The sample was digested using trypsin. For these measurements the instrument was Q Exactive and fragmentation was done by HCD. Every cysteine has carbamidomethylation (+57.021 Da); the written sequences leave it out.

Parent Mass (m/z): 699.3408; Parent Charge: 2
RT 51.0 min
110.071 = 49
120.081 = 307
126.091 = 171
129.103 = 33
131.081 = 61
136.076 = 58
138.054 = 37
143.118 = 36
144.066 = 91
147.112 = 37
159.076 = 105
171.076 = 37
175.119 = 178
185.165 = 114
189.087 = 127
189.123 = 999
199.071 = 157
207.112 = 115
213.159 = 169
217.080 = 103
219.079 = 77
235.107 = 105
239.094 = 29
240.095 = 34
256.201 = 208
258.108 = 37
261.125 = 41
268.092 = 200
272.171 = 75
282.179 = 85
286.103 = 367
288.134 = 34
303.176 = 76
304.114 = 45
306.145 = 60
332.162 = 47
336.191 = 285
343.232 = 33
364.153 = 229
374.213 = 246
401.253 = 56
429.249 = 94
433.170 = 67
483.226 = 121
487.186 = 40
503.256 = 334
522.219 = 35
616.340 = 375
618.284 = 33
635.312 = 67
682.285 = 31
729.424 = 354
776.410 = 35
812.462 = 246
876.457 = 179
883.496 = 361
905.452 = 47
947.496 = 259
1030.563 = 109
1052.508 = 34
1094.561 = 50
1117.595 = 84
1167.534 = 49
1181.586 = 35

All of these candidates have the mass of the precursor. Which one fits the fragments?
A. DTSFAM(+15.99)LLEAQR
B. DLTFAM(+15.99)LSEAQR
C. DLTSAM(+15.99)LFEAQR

Candidate A, DTSFAM(+15.99)LLEAQR.

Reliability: 99%
Matched peaks: 175.119 y1 | 303.176 y2 | 374.213 y3 | 503.256 y4 | 616.340 y5 | 729.424 y6 | 876.457 y7 | 947.496 y8 | 1094.561 y9 | 1181.586 y10 | 217.080 b2 | 304.114 b3 | 522.219 b5 | 812.462 y7-CH4SO | 883.496 y8-CH4SO | 1030.563 y9-CH4SO | 1117.595 y10-CH4SO | 199.071 b2-H2O | 286.103 b3-H2O | 433.170 b4-H2O | 189.087 a2 | 288.134 internal-SFA-H2O | 306.145 internal-SFA | 332.162 internal-AM(+15.99)L | 120.081 F immonium